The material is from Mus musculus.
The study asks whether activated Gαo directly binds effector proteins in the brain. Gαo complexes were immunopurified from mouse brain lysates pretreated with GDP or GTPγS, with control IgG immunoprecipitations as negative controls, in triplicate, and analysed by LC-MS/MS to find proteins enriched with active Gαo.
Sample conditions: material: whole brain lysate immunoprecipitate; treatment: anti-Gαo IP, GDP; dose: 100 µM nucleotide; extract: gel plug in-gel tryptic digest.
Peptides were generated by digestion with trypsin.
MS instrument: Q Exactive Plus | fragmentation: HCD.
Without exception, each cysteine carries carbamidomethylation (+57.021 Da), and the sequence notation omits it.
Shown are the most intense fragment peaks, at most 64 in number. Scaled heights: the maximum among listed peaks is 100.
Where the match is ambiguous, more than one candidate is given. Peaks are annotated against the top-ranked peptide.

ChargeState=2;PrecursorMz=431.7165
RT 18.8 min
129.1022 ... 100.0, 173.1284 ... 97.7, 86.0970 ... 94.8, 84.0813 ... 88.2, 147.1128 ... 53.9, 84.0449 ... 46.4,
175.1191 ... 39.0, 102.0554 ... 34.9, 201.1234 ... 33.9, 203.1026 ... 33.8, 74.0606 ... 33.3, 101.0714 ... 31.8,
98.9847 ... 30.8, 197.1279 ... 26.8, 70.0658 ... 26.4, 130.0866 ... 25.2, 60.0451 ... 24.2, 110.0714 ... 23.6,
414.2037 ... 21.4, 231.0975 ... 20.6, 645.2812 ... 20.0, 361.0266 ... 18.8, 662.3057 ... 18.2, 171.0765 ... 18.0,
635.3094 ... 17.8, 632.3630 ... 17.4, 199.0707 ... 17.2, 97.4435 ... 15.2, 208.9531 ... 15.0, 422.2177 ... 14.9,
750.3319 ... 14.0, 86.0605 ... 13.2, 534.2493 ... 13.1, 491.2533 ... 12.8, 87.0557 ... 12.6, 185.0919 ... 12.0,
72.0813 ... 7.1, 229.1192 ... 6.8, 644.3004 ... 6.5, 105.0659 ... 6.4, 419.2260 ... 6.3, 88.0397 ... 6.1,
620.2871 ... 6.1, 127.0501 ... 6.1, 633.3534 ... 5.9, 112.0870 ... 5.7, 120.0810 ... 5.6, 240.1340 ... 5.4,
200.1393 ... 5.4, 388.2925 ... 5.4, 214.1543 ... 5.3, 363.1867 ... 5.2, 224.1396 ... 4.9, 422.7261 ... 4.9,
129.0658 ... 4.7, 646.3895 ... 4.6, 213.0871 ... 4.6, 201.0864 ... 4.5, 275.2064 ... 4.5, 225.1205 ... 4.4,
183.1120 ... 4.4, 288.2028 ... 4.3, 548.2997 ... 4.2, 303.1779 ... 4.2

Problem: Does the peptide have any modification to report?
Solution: None.

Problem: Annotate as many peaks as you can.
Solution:
mz,ion
60.05,a1
84.04,Imm-Q-17
84.08,Imm-K-17
86.10,Imm-L/I
88.04,Imm-D
101.07,Imm-Q
129.10,y1-18
130.09,y1-17
147.11,y1
173.13,a2
183.11,b2-18
201.12,b2
419.23,y4
534.25,y5
644.30,y6-18
645.28,y6-17
662.31,y6

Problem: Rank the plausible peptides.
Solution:
- SLQDQGSK [high]

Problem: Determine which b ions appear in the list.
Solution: b2.

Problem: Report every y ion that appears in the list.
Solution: y1, y4, y5 and y6.